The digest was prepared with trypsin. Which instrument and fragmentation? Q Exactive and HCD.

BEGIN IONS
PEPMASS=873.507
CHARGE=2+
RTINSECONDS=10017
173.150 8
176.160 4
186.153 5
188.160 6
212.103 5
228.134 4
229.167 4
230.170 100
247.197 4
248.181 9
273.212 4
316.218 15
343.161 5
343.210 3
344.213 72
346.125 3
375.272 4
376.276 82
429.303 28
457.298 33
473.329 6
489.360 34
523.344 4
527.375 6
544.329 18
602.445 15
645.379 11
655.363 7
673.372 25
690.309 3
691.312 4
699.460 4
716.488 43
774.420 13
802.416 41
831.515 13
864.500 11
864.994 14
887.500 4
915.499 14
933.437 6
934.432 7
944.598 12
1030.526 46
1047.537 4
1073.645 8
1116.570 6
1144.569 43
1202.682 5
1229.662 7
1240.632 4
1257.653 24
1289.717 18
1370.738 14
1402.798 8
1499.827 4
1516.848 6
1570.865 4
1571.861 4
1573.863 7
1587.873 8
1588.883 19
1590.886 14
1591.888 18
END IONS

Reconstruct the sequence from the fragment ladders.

Charge 2+ and m/z 873.507 put the neutral mass of the precursor at 1744.999 Da.

y-ion series, C-terminus onward, starting at 19.018 (water plus a proton):
y1 376.276: +357.258 = K(+229.16)
y2 489.360: +113.084 = L/I
y3 602.445: +113.085 = L/I
y4 716.488: +114.043 = N
y5 831.515: +115.027 = D
y6 944.598: +113.083 = L/I
y7 1073.645: +129.047 = E
y8 1202.682: +129.037 = E
y9 1289.717: +87.035 = S
y10 1402.798: +113.081 = L/I
MH+ minus the last y ion: 343.21 = N with the terminal +229.16

b series, N-terminal end first, starting from the mass of a proton (1.007):
b1 344.213: +343.206 = N with the terminal +229.16
b2 457.298: +113.085 = L/I
b3 544.329: +87.031 = S
b4 673.372: +129.043 = E
b5 802.416: +129.044 = E
b6 915.499: +113.083 = L/I
b7 1030.526: +115.027 = D
b8 1144.569: +114.043 = N
b9 1257.653: +113.084 = L/I
b10 1370.738: +113.085 = L/I
Final b -> MH+ less water: 357.26 = K(+229.16)

The matching sequence is [TMT6plex]-NISEELDNLIK[TMT6plex], which has a calculated mass of 1744.998 Da. Caveat: nothing in these steps tells L from I.

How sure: high
Matched peaks: 230.170 [intact tag], 376.276 [y1], 344.213 [b1], 1030.526 [b7], 716.488 [y4], 1144.569 [b8], 802.416 [b5], 489.360 [y2], 457.298 [b2], 429.303 [a2], 673.372 [b4], 1257.653 [b9], 1289.717 [y9], 544.329 [b3], 602.445 [y3], 316.218 [a1], 1370.738 [b10], 864.994 [parent-NH3++], 915.499 [b6], 831.515 [y5], 774.420 [a5], 944.598 [y6], 864.500 [parent-H2O++], 645.379 [a4], 1073.645 [y7], 1402.798 [y10], 1229.662 [a9], 655.363 [b4-H2O], 1116.570 [a8], 343.161 [int LDN], 1202.682 [y8], 887.500 [a6], 228.134 [int NL], 699.460 [y4-NH3], 1240.632 [b9-NH3], 346.125 [int SEE]